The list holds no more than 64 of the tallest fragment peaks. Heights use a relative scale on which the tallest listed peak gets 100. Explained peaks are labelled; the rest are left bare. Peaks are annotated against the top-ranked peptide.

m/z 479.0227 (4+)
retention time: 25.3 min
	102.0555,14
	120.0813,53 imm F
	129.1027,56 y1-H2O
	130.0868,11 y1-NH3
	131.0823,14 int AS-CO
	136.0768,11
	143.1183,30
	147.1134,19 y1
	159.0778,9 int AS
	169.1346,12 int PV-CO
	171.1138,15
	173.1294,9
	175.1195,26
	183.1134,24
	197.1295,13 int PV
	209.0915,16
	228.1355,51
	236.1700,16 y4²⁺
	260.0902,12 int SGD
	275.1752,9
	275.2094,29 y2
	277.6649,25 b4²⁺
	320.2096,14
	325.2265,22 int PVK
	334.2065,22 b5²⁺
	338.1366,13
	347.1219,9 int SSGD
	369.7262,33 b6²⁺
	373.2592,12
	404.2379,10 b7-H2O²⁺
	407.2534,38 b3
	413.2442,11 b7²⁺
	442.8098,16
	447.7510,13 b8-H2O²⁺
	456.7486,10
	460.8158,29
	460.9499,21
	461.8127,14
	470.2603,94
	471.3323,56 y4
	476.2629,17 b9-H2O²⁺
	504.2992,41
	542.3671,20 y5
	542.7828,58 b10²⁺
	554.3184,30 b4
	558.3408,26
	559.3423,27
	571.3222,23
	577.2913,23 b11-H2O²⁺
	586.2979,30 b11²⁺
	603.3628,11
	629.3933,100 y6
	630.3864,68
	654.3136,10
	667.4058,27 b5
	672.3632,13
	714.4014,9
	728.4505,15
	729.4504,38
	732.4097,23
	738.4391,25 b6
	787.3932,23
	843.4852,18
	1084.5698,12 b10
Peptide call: RLHFLASSGDSISAPVKK - almost certain, 99%
Elemental formula: C85H141N25O25 | Calculated monoisotopic mass: 1912.0530 Da | Share of listed intensity explained: 52% | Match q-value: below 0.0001 | From protein: Mitochondrial inner membrane i-AAA protease supercomplex subunit MGR1 (MGR1, P25573) | Protein positions: 320-337 | Taxon: Saccharomyces cerevisiae | Neutral mass: 1912.062 Da | Order not shown by the fragments: R1-H3, S8-D10, P15-V16

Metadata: organism=Saccharomyces cerevisiae. Recorded for this sample: material: mitochondria; genotype: wild type; method: Orbitrap Exploris 480, DDA positive mode. The protein sample was treated with trypsin for digestion. MS2 fragmentation method: HCD.